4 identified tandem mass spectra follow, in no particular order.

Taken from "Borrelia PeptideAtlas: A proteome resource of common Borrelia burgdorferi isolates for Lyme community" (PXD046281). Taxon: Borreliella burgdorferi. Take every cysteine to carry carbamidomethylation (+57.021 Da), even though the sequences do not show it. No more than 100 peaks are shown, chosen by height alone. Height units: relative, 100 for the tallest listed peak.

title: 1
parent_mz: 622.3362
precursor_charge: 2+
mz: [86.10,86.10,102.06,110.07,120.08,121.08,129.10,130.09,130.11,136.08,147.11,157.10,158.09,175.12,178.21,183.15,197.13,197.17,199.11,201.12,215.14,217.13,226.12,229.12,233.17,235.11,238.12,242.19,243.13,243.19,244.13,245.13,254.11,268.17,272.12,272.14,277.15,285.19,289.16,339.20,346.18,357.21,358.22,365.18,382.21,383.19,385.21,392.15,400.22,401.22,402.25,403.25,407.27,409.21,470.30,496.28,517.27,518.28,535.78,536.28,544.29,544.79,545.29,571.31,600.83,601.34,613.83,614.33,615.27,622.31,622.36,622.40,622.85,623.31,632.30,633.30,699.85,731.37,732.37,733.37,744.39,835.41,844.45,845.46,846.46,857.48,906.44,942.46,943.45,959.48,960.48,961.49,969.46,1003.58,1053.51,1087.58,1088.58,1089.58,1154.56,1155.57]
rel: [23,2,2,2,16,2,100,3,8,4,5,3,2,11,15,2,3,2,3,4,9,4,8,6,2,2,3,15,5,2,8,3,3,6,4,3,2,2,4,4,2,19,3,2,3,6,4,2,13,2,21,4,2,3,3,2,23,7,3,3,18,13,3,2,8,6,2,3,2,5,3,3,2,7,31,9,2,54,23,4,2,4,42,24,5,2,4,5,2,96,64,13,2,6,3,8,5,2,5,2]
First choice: [Acetyl]-LKDIVDDLNR selected as M+1
Confidence: probable, 90%
Fragment annotation: y8 959.48, y8 isotope 960.48, y6 731.37, y7 844.45, y5 632.30, y7 isotope 845.46, Imm-L/I 86.10, y6 isotope 732.37, y4 517.27, y3 402.25, int. KDI 357.21, y9++ 544.29, y9++ isotope 544.79, y8 2nd isotope 961.49, y1 175.12, y5 isotope 633.30, y9 1087.58, int. KD 244.13, y4 isotope 518.28, int. DI 229.12, y7 2nd isotope 846.46, y8-NH3 942.46, y9 isotope 1088.58, y3 isotope 403.25, y2 289.16, int. DI-CO 201.12, y6 2nd isotope 733.37, y9-NH3++ isotope 536.28, int. KDI isotope 358.22, y2-NH3 272.14, int. KD isotope 245.13, y9-NH3++ 535.78, y9++ 2nd isotope 545.29, y8-NH3 isotope 943.45, y1-NH3 158.09, y9 2nd isotope 1089.58, y5-NH3 615.27

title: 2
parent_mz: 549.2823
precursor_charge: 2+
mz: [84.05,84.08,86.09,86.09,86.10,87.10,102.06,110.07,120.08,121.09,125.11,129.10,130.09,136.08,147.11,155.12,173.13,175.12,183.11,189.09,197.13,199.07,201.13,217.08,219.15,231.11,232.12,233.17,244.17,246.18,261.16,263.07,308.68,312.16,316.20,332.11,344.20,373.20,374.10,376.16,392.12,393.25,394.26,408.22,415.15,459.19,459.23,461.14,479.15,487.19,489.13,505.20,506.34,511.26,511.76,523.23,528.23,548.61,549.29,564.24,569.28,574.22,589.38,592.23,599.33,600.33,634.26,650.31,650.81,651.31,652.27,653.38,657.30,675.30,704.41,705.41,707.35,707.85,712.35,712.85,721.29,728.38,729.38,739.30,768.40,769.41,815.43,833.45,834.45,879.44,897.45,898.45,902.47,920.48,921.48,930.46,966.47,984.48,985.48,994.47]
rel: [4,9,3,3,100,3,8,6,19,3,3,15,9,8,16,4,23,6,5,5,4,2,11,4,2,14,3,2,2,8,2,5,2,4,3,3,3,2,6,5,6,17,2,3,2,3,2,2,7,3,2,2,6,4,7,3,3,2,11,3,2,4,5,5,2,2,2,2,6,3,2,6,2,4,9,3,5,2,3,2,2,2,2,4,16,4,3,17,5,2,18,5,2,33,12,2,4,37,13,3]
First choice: LSEDM[Oxidation]IFVK
Confidence: confident, 99%
Fragment annotation: Imm-L/I 86.10, y8 984.48, y8-CH4SO 920.48, a2 173.13, Imm-F 120.08, y7 897.45, y3 393.25, y7-CH4SO 833.45, y1 147.11, y6 768.40, y1-H2O 129.10, y8 isotope 985.48, y8-CH4SO isotope 921.48, b2 201.13, parent++ 549.29, y6-CH4SO 704.41, y1-NH3 130.09, Imm-K-NH3 84.08, y2 246.18, Imm-E 102.06, int. SEDM[Oxidation] 479.15, int. EDM[Oxidation]-H2O 374.10, y5 653.38, y4 506.34, int. EDM[Oxidation] 392.12, y7 isotope 898.45, int. DM[Oxidation]I 376.16, y7-CH4SO isotope 834.45, b2-H2O 183.11, int. DM[Oxidation] 263.07, int. SE-CO 189.09, b5 592.23, y5-CH4SO 589.38, y8-H2O 966.47, int. SE 217.08, b3-H2O 312.16, y6 isotope 769.41, Imm-E-H2O 84.05, b5-H2O 574.22, a5 564.24, Imm-L/I isotope 87.10, int. DM[Oxidation]IF 523.23, int. SED 332.11, b5-CH4SO 528.23, Imm-F isotope 121.09, y6-CH4SO isotope 705.41, int. IF 261.16, int. EDM[Oxidation]I 505.20, y7-H2O 879.44, int. SE-H2O 199.07, y3 isotope 394.26, int. IF-CO 233.17

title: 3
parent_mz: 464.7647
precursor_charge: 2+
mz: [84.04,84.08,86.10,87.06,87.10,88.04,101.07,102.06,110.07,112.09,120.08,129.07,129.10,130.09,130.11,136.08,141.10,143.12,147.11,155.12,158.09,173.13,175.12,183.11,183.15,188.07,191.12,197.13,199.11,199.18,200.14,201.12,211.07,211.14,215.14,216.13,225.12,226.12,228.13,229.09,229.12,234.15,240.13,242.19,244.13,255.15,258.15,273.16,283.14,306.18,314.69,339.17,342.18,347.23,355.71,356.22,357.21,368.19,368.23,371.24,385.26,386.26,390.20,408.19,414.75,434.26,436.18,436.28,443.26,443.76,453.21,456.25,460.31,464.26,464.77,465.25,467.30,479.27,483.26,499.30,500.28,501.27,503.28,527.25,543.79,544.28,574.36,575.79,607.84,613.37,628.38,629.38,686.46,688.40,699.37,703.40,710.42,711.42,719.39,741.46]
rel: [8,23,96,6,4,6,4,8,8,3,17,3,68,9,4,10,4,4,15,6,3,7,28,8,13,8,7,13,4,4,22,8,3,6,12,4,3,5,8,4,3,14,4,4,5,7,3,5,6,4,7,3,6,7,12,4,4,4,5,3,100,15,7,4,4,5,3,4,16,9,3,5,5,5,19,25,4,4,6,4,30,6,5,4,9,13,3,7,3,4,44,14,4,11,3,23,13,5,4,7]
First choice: [Acetyl]-GSIKDPLR selected as M+1
Confidence: probable, 90%
Fragment annotation: y3 385.26, Imm-L/I 86.10, y5 628.38, y4 500.28, y1 175.12, Imm-K-NH3 84.08, y3 isotope 386.26, y5 isotope 629.38, y5++ 314.69, y6 741.46, Imm-D 88.04, y4-NH3 483.26, y3-NH3 368.23, Imm-L/I isotope 87.10, int. IKD 357.21, y7++ 414.75, y5-NH3++ 306.18, y6++ 371.24, y1-NH3 158.09, Imm-R-NH3 112.09

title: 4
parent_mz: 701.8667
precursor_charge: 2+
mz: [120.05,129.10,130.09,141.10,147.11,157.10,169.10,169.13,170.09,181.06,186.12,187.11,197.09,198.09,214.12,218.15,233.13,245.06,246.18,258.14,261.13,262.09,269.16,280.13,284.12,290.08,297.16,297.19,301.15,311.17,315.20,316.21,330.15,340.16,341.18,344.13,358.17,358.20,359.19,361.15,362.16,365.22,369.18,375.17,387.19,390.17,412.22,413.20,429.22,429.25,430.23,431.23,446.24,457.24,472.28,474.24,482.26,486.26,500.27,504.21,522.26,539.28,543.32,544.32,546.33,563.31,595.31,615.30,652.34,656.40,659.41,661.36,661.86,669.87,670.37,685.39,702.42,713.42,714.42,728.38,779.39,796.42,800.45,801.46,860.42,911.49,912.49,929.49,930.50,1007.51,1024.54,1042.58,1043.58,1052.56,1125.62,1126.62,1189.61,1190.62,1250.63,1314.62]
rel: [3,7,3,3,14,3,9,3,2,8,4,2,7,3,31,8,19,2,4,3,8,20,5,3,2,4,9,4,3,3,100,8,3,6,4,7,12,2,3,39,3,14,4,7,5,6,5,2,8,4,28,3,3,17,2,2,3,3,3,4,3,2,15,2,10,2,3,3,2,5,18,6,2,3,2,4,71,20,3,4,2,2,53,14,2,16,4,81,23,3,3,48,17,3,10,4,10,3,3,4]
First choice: VNM[Oxidation]IESGIIDPAK
Confidence: confident, 99%
Fragment annotation: y3 315.20, y9 929.49, y8 800.45, y10 1042.58, b3 361.15, b2 214.12, y4 430.23, y9 isotope 930.50, int. NM[Oxidation] 262.09, y7 713.42, int. M[Oxidation]I-CO 233.13, y10 isotope 1043.58, y9-H2O 911.49, y5 543.32, y8 isotope 801.46, y1 147.11, y11 1189.61, y11-CH4SO 1125.62, int. PA 169.10, b3-CH4SO 297.16, y2 218.15, int. M[Oxidation]I 261.13, y3 isotope 316.21, b3-NH3 344.13, b2-NH3 197.09, int. NM[Oxidation]I 375.17, y1-H2O 129.10, int. M[Oxidation]IE 390.17, int. IESG 387.19, y6 656.40, y4-H2O 412.22, y9-H2O isotope 912.49, y3-H2O 297.19, y11-CH4SO isotope 1126.62, a2 186.12, int. NM[Oxidation]IE 504.21, y4 isotope 431.23, int. SGI 258.14, b3 isotope 362.16, y7 isotope 714.42, parent-CH4SO++ 669.87, y11 isotope 1190.62, b10-CH4SO 1024.54, int. PA-CO 141.10, y11++ 595.31, y1-NH3 130.09, a4 446.24, b4 474.24, b5-CH4SO 539.28, y4-NH3 413.20, int. DPA 284.12, b8-CH4SO 796.42, y5 isotope 544.32, y11-CH4SO++ 563.31, parent-CH4SO++ isotope 670.37, b8 860.42